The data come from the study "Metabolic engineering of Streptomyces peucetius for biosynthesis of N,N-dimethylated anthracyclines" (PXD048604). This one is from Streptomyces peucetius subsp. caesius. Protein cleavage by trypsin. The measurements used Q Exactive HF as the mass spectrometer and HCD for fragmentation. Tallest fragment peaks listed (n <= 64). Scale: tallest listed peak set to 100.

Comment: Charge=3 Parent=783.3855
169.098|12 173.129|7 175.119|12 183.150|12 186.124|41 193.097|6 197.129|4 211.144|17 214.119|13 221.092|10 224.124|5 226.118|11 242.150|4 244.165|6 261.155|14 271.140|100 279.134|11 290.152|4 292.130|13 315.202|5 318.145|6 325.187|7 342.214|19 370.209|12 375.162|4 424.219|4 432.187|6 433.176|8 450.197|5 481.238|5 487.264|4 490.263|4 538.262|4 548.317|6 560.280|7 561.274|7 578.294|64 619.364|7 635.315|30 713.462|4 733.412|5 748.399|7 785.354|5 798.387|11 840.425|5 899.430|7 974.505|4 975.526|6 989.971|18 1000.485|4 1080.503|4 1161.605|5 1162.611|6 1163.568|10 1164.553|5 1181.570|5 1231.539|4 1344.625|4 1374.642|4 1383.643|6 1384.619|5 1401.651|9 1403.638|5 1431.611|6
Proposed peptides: not identified